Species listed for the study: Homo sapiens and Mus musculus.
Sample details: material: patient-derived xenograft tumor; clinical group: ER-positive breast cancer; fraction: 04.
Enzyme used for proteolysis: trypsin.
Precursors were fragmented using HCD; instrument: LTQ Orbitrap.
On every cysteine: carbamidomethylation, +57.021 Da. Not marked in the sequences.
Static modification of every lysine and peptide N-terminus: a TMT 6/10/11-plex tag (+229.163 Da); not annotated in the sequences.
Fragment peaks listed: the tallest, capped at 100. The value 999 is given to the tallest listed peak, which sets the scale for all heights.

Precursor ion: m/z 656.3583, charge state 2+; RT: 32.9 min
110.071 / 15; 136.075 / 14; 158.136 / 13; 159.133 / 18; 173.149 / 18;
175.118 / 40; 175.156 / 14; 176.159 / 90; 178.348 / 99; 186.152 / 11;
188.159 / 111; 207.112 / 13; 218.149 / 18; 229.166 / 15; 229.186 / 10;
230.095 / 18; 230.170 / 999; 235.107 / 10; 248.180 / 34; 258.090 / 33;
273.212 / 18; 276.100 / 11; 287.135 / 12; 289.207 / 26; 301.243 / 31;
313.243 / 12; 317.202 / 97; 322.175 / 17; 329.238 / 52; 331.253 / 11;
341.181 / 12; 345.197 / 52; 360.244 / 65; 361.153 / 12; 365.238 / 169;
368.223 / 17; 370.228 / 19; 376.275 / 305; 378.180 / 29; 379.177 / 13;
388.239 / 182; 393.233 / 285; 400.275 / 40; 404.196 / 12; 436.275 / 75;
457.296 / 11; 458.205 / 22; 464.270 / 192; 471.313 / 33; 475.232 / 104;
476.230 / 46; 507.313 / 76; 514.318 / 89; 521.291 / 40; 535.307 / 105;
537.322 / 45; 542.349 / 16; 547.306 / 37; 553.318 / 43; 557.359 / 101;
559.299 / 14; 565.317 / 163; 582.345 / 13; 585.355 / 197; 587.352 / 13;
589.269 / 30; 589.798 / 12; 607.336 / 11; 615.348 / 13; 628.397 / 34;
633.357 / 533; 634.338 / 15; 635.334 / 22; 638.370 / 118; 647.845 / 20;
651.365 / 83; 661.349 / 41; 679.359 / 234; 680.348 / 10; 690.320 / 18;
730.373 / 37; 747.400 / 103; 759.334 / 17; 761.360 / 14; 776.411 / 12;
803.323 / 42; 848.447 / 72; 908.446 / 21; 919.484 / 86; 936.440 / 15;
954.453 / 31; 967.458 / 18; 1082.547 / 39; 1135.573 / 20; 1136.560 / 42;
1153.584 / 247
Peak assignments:
376.275,y(1) +K
633.357,y(3) +PC
747.400,y(4) +N
848.447,y(5) +T
919.484,y(6) +A
393.233,b(1) +Y
464.270,b(2) +A
565.317,b(3) +T
679.359,b(4) +N
776.411,b(5) +P
936.440,b(6) +C
615.348,y(3)-H2O
730.373,y(4)-NH3
547.306,b(3)-H2O
661.349,b(4)-H2O
365.238,a(1)
436.275,a(2)
537.322,a(3)
651.365,a(4)
908.446,a(6)
647.845,parent-NH3++
287.135,int ATN
136.075,imm Y
230.170,intact tag
Candidate: YATNPCK
Estimated confidence: confident, 99%
Formula: C52[13C]8H96N12[15N]2O16S
Calculated mass: 1310.7059 Da
Mass error: -2.9 ppm
Explained intensity: 55%
Backbone bonds with an ion: 6 of 6
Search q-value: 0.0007
Specificity: one end was not made by the enzyme
Stretches of unproven order: none